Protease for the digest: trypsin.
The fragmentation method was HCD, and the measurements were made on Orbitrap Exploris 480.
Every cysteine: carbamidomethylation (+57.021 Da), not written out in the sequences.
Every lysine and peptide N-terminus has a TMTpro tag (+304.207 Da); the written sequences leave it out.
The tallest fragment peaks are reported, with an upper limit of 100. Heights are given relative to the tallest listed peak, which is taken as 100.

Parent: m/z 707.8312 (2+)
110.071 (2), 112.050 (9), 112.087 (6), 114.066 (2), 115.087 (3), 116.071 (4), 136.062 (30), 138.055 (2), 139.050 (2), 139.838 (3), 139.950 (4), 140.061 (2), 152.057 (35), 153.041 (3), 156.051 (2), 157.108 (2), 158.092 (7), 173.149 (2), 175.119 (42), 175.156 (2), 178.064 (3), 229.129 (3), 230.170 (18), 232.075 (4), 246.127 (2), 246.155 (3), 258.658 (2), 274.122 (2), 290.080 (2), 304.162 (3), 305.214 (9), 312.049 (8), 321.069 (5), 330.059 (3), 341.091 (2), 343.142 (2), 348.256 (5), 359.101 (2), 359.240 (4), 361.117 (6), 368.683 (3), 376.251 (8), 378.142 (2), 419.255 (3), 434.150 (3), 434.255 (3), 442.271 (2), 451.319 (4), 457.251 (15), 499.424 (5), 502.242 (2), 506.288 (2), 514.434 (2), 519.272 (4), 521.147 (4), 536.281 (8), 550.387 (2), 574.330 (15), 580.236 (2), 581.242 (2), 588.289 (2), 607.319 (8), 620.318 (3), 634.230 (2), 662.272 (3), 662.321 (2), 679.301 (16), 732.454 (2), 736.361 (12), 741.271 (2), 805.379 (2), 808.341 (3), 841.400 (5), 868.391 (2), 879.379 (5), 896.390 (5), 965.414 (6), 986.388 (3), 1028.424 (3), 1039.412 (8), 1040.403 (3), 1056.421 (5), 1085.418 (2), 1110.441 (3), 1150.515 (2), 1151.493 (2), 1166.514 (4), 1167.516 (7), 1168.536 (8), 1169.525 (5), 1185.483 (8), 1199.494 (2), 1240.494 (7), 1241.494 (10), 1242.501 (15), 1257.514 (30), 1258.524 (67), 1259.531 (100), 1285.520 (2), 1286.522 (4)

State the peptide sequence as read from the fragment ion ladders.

With a charge of 2+, the precursor at m/z 707.8312 amounts to 1413.648 Da as a neutral molecule.

y series, C-terminal end first, starting from the mass of water plus a proton (19.018):
y1 175.119: +156.101 = R
y2 246.155: +71.036 = A
y3 359.240: +113.085 = L/I
y4 519.272: +160.032 = C(+57.02)
y5 679.301: +160.029 = C(+57.02)
y6 808.341: +129.040 = E
y7 879.379: +71.038 = A
y8 1039.412: +160.033 = C(+57.02)
From the last y ion up to MH+: 375.24 = A with the terminal +304.21

The b ladder begins at 1.007 (a proton) and is read from the N-terminus:
b1 376.251: +375.244 = A with the terminal +304.21
b2 536.281: +160.030 = C(+57.02)
b3 607.319: +71.038 = A
b4 736.361: +129.042 = E
b5 896.390: +160.029 = C(+57.02)
b6 1056.421: +160.031 = C(+57.02)
Remainder from the last b ion to MH+ minus water: 340.22 = a gap, not read here

ACAECCLAR matches; calculated mass 1413.649 Da. The ladders do not distinguish L from I.

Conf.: 99%
Fragment matches: 112.087 = immonium R-NH3 | 157.108 = y1-H2O | 158.092 = y1-NH3 | 175.119 = y1 | 229.129 = y2-NH3 | 246.155 = y2 | 305.214 = cleaved tag | 348.256 = a1 | 359.240 = y3 | 361.117 = int. CAE | 376.251 = b1 | 434.150 = int. CCL | 502.242 = y4-NH3 | 519.272 = y4 | 521.147 = int. CAEC | 536.281 = b2 | 607.319 = b3 | 662.272 = y5-NH3 | 679.301 = y5 | 736.361 = b4 | 808.341 = y6 | 868.391 = a5 | 879.379 = y7 | 896.390 = b5 | 1028.424 = a6 | 1039.412 = y8 | 1056.421 = b6 | 1151.493 = b7-H2O